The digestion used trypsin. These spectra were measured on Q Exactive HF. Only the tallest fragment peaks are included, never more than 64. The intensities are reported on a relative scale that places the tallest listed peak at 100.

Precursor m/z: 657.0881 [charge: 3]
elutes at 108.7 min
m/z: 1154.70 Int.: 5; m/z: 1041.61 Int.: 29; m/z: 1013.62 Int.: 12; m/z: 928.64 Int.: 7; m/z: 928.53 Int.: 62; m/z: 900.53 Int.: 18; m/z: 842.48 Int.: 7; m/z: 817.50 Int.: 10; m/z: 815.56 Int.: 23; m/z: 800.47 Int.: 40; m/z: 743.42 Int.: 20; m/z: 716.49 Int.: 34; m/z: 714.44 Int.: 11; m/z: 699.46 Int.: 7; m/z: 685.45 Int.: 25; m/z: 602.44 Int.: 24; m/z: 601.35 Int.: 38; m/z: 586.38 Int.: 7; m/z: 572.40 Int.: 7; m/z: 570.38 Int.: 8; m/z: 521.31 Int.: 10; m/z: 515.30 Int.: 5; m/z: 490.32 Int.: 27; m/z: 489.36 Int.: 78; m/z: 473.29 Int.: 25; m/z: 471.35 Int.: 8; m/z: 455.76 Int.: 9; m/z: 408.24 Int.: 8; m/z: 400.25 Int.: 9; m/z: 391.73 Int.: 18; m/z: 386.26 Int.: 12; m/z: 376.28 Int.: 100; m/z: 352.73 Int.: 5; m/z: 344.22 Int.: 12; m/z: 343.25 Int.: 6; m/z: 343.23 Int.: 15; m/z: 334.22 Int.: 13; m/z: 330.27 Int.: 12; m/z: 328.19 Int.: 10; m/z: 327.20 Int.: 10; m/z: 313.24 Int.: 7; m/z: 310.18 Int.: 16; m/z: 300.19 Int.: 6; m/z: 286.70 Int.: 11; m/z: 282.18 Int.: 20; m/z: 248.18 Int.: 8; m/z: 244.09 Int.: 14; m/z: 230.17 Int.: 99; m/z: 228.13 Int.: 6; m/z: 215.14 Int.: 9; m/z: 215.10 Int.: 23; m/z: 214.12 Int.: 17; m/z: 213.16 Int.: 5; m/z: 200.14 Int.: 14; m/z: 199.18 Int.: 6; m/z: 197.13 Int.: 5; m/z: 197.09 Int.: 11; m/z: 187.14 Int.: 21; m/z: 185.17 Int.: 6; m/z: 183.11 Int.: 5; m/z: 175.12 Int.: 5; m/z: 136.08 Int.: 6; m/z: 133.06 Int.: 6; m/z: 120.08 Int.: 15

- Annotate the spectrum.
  {"y1 +K[TMT6plex]": 376.28, "y2 +L": 489.36, "y3 +L": 602.44, "y4 +N": 716.49, "y5 +V": 815.56, "y6 +I": 928.64, "b2 +[Acetyl]-AT": 215.10, "b3 +L": 328.19, "b4 +K[TMT6plex]": 685.45, "b4²⁺": 343.23, "b5 +D": 800.47, "b6 +Q": 928.53, "b7 +L": 1041.61, "b7²⁺": 521.31, "b8 +I": 1154.70, "y2-H2O": 471.35, "y4-NH3": 699.46, "b2-H2O": 197.09, "b3-H2O": 310.18, "b4-H2O²⁺": 334.22, "b5-H2O²⁺": 391.73, "b6-H2O²⁺": 455.76, "a3": 300.19, "a6": 900.53, "a7": 1013.62, "int IV-CO": 185.17, "int TL-CO": 187.14, "int TL-H2O": 197.13, "int NL-CO": 200.14, "int IV": 213.16, "int VN": 214.12, "int TL": 215.14, "int NL": 228.13, "int DQ": 244.09, "int IVN": 327.20, "int K[TMT6plex]D": 473.29, "int TLK[TMT6plex]": 572.40, "int LK[TMT6plex]D": 586.38, "int K[TMT6plex]DQ": 601.35, "int LK[TMT6plex]DQ": 714.44, "tag ion": 230.17}

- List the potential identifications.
  [Acetyl]-ATLK[TMT6plex]DQLIVNLLK[TMT6plex] (0.99)